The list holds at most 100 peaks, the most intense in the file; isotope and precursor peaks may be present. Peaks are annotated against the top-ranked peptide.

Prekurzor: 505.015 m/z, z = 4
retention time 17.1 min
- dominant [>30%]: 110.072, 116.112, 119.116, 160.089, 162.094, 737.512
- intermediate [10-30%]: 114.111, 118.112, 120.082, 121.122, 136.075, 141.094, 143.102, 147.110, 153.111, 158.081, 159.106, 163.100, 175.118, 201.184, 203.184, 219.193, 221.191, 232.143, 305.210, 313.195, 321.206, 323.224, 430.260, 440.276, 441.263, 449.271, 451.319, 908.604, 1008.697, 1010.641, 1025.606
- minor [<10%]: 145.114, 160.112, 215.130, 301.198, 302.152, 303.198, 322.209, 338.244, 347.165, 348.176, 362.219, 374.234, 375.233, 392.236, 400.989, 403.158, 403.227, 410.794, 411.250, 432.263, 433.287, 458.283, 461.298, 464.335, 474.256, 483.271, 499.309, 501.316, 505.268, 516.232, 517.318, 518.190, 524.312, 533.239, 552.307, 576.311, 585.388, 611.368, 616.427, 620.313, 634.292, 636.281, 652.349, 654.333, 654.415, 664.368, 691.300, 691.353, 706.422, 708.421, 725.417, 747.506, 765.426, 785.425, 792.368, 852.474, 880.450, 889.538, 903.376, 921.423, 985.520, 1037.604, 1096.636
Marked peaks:
mz,ion
175.118,y1
232.143,y2
347.165,y3
533.239,y4
634.292,y5
792.368,y7
921.423,y8
737.512,b1
449.271,b2++
1025.606,b3
1096.636,b4
903.376,y8-H2O
440.276,b2-H2O++
305.210,tag ion
114.111,tag reporter
116.112,tag reporter
118.112,tag reporter
119.116,tag reporter
121.122,tag reporter
Best match: (+304.21)-K(+304.21)C(+57.02)QAETGTWDGR
ID confidence: 99%
Other candidates: none in contention
PTMs: an iTRAQ 8-plex tag on the N-terminus, an iTRAQ 8-plex tag on K1 and carbamidomethylation on C2
Chemical formula: C71[13C]14H137N25[15N]2O27S
Theoretical neutral mass: 2016.0308 Da
Intensity explained: 35%
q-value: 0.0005
Protein match: GTPase, IMAP family member 5 (GIMAP5, A0ABI8AB90)
Residues: 74-85
Protein's organism: Felis catus
Order not shown by the fragments: T6-G7

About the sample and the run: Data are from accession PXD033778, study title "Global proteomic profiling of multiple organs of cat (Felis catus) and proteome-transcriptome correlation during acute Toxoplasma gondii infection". Taxonomy: Felis catus. The protease used was trypsin. These spectra were measured on TripleTOF 5600.